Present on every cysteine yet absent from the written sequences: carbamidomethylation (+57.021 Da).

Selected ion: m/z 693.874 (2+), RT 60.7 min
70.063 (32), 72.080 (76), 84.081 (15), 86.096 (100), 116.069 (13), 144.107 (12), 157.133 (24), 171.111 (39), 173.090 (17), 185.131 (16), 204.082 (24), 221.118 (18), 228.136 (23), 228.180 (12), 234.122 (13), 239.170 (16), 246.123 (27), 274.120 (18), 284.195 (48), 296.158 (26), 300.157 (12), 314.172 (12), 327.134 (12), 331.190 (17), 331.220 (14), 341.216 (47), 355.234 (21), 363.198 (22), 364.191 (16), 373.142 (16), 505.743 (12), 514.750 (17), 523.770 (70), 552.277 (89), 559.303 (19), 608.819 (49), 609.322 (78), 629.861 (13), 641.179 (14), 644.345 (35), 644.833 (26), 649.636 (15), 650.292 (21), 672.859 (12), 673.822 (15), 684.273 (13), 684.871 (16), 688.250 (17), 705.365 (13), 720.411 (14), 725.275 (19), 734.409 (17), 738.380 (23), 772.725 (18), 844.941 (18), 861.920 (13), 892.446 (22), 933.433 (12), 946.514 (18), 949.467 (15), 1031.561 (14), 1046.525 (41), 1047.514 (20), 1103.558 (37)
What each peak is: 363.198 = y3, 720.411 = y6, 892.446 = y8, 949.467 = y9, 1046.525 = y10, 523.770 = y10^2, 1103.558 = y11, 552.277 = y11^2, 608.819 = y12^2, 644.345 = y13^2, 171.111 = b2, 284.195 = b3, 341.216 = b4, 684.871 = p-18^2, 70.063 = immonium P, 72.080 = immonium V, 86.096 = immonium L/I
Match: VALGPGGDLMLTSR
Certainty: 99%
Alternative assignments: nothing close
Mods: none
Formula: C59H103N17O19S
Theoretical neutral mass: 1385.7337 Da
Explained intensity: 47%
Cleavages seen: 8 of 13
Precursor neutral mass: 1385.733 Da
Residues whose order the peaks leave open: G7-D8, L9-L11, T12-R14

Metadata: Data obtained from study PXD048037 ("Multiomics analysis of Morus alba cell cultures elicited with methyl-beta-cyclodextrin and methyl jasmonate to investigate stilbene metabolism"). This sample is of Morus alba origin. Sample details: material: suspension culture cells; extract: total protein, phenol extraction, tryptic digest. The protease used was trypsin. Instrument = 6550 iFunnel Q-TOF LC/MS; fragmentation = CID.